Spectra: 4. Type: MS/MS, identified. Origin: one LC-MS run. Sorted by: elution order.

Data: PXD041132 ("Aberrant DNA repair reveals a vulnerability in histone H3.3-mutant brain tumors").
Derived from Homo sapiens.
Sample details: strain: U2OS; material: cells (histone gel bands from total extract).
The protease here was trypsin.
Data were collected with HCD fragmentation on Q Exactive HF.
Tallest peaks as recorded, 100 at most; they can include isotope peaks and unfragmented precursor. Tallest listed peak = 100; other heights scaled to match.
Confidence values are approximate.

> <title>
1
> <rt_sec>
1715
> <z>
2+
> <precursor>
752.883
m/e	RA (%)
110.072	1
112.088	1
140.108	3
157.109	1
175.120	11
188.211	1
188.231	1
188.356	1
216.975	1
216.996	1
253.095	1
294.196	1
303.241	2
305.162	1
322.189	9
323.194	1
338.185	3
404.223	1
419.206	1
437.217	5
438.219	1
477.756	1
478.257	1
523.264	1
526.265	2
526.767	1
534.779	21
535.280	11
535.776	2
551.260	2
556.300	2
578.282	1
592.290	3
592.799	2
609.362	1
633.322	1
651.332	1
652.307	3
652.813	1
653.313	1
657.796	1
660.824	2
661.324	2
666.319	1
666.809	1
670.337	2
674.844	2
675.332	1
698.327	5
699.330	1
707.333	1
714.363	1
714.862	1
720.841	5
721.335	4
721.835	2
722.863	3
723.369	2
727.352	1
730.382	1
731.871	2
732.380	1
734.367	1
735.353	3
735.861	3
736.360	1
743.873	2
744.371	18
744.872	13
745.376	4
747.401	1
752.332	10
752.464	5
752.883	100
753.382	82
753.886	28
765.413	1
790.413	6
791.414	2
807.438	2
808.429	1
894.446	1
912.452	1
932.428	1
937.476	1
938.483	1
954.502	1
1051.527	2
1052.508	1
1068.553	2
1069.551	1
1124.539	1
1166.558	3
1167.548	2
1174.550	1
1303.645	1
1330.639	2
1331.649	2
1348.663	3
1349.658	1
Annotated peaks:
- y1+, 175.120
- y6+, 807.438
- y6++, 404.223
- y7+, 954.502
- y7++, 477.756
- y8+, 1068.553
- y8++, 534.779
- y9++, 592.290
- y10++, 660.824
- b2+, 322.189
- b3+, 437.217
- b4+, 551.260
- b5+, 698.327
- b9+, 1174.550
- b10+, 1330.639
- y1-H2O+, 157.109
- y4-NH3+, 556.300
- y6-NH3+, 790.413
- y7-NH3+, 937.476
- y8-NH3+, 1051.527
- y8-NH3++, 526.265
- y9-NH3+, 1166.558
- y10-NH3++, 652.307
- b2-NH3+, 305.162
- b3-H2O+, 419.206
- a2+, 294.196
- a4+, 523.264
- a5+, 670.337
- precursor-H2O++, 743.873
- precursor-NH3++, 744.371
- precursor++, 752.883
- internal HD, 253.095
- internal PHNQR, 633.322
- H immonium, 110.072
- R-NH3 immonium, 112.088
- b2+ isotope, 323.194
- b3+ isotope, 438.219
- y7++ isotope, 478.257
- y8-NH3++ isotope, 526.767
- y8++ isotope, 535.280
- y10-NH3++ isotope, 652.813
- y10-NH3++ 2nd isotope, 653.313
- y10++ isotope, 661.324
- b5+ isotope, 699.330
- precursor-NH3++ isotope, 744.872
- precursor-NH3++ 2nd isotope, 745.376
- precursor++ isotope, 753.382
- precursor++ 2nd isotope, 753.886
- y6-NH3+ isotope, 791.414
- y7-NH3+ isotope, 938.483
- y8+ isotope, 1069.551
- b10+ isotope, 1331.649
Possible peptides:
1) K[Propionyl]HDNFPHNQRR, 0.90
Molecular formula: C64H97N25O18; Calculated monoisotopic mass: 1503.7443 Da; Matched intensity: 81%; Backbone bonds with an ion: 7 of 10; From protein: Translin-associated protein X (TSNAX, Q99598); Stretches of unproven order: P6-Q9

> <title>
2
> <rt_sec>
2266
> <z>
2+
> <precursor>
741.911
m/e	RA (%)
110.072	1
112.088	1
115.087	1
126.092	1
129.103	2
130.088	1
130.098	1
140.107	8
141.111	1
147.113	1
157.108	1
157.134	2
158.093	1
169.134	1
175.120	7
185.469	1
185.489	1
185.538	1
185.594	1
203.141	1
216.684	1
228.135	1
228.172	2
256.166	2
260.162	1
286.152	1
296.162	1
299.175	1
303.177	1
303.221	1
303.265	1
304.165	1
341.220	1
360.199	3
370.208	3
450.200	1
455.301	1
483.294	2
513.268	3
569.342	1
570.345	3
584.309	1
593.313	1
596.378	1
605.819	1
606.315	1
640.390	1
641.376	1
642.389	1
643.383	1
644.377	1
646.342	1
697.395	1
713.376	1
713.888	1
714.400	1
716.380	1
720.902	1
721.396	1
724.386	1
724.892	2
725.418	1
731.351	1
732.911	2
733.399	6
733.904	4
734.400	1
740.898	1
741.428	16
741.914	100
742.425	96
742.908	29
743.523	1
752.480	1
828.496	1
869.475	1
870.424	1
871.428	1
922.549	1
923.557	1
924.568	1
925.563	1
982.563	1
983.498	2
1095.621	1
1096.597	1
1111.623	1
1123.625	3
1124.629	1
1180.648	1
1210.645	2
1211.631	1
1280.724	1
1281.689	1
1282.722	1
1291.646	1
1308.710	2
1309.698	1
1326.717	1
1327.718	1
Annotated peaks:
- y1+, 175.120
- y2+, 303.177
- y3+, 360.199
- y6+, 731.351
- b2+, 256.166
- b3+, 370.208
- b4+, 483.294
- b5+, 596.378
- b6+, 752.480
- b9+, 1123.625
- b10+, 1180.648
- b11+, 1308.710
- y1-H2O+, 157.108
- y1-NH3+, 158.093
- y2-NH3+, 286.152
- y7-NH3+, 870.424
- y8-NH3+, 983.498
- y9-NH3+, 1096.597
- y10-NH3++, 605.819
- b11-NH3++, 646.342
- a1+, 157.134
- a2+, 228.172
- a4+, 455.301
- precursor-H2O++, 732.911
- precursor-NH3++, 733.399
- precursor++, 741.914
- internal NL, 228.135
- internal ANL, 299.175
- internal NLL, 341.220
- R-NH3 immonium, 112.088
- precursor-NH3++ isotope, 733.904
- precursor-NH3++ 2nd isotope, 734.400
- y7-NH3+ isotope, 871.428
- b9+ isotope, 1124.629
Possible peptides:
1) K[Propionyl]ANLLRQNEGQR, 0.90
Molecular formula: C61H107N23O20; Calculated monoisotopic mass: 1481.8063 Da; Matched intensity: 43%; Backbone bonds with an ion: 8 of 11; From protein: UAP56-interacting factor (FYTTD1, Q96QD9); Stretches of unproven order: K1-A2, Q7-E9

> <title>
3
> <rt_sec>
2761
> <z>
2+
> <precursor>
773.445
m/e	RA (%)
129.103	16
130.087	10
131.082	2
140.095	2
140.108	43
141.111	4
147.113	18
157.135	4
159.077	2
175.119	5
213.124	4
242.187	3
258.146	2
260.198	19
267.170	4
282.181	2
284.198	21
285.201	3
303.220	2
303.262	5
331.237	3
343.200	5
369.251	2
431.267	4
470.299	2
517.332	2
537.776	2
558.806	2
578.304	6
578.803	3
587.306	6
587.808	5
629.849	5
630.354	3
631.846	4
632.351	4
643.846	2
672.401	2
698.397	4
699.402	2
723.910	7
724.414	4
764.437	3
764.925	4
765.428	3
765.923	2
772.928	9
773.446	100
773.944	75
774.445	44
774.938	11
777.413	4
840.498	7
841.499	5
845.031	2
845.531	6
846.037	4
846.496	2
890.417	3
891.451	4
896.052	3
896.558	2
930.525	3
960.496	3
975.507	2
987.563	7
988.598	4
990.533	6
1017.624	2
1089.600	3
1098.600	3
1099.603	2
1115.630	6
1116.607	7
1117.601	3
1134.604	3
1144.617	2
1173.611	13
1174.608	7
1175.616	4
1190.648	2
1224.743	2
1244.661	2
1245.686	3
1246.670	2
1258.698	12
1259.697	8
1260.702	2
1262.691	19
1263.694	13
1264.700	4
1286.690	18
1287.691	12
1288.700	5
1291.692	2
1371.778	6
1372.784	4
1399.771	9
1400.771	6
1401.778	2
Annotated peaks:
- y1+, 147.113
- y2+, 260.198
- y5+, 517.332
- y10+, 987.563
- y11+, 1115.630
- y12+, 1262.691
- y12++, 631.846
- y13++, 723.910
- b2+, 284.198
- b3+, 431.267
- b11+, 1173.611
- b11++, 587.306
- b12+, 1286.690
- b12++, 643.846
- b13+, 1399.771
- y1-H2O+, 129.103
- y1-NH3+, 130.087
- y2-H2O+, 242.187
- y11-NH3+, 1098.600
- y12-H2O+, 1244.661
- b2-NH3+, 267.170
- b11-H2O++, 578.304
- a12+, 1258.698
- a13+, 1371.778
- precursor-H2O++, 764.437
- precursor-NH3++, 764.925
- precursor++, 773.446
- internal AS-CO, 131.082
- internal AS, 159.077
- internal SGI, 258.146
- b2+ isotope, 285.201
- b11-H2O++ isotope, 578.803
- b11++ isotope, 587.808
- y12++ isotope, 632.351
- y13++ isotope, 724.414
- precursor-NH3++ isotope, 765.428
- precursor-NH3++ 2nd isotope, 765.923
- precursor++ isotope, 773.944
- precursor++ 2nd isotope, 774.445
- y11-NH3+ isotope, 1099.603
- b11+ isotope, 1174.608
- b11+ 2nd isotope, 1175.616
- a12+ isotope, 1259.697
- a12+ 2nd isotope, 1260.702
- y12+ isotope, 1263.694
- y12+ 2nd isotope, 1264.700
- b12+ isotope, 1287.691
- b12+ 2nd isotope, 1288.700
- a13+ isotope, 1372.784
- b13+ isotope, 1400.771
- b13+ 2nd isotope, 1401.778
Possible peptides:
1) VK[Propionyl]FQGGREASGILK, 0.90
Molecular formula: C69H116N20O20; Calculated monoisotopic mass: 1544.8675 Da; Matched intensity: 72%; Backbone bonds with an ion: 8 of 13; From protein: U6 snRNA-associated Sm-like protein LSm7 (LSM7, Q9UK45); Stretches of unproven order: G5-A9, S10-G11

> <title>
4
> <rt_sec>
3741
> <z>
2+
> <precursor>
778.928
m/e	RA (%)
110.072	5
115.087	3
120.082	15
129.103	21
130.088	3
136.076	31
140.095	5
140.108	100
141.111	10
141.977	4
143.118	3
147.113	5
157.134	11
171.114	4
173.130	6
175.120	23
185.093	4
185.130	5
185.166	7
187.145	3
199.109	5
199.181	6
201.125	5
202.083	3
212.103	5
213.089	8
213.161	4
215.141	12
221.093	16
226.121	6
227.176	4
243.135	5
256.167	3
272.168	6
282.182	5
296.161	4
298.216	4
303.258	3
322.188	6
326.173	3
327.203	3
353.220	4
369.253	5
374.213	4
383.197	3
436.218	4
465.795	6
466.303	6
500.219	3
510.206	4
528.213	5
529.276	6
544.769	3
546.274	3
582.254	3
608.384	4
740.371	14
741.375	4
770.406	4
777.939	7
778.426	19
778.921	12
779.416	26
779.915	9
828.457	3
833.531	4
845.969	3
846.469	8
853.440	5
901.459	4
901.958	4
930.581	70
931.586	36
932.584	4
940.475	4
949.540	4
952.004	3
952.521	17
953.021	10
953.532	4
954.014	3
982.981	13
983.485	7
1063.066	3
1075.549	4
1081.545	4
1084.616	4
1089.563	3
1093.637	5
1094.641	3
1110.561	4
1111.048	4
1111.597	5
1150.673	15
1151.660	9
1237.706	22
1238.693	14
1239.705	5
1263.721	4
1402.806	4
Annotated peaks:
- y1+, 175.120
- y2+, 322.188
- y6+, 833.531
- y7+, 930.581
- y7++, 465.795
- y8+, 1093.637
- y9+, 1150.673
- y10+, 1237.706
- b2+, 221.093
- precursor-NH3++, 770.406
- F immonium, 120.082
- Y immonium, 136.076
- y7+ isotope, 931.586
- y7+ 2nd isotope, 932.584
- y8+ isotope, 1094.641
Possible peptides:
1) YGVSGYPTLK[Propionyl]IFR, 0.90
Molecular formula: C75H113N17O19; Calculated monoisotopic mass: 1555.8399 Da; Matched intensity: 30%; Backbone bonds with an ion: 8 of 12; From protein: Protein disulfide-isomerase A3 (PDIA3, P30101); Stretches of unproven order: Y1-G2, T8-I11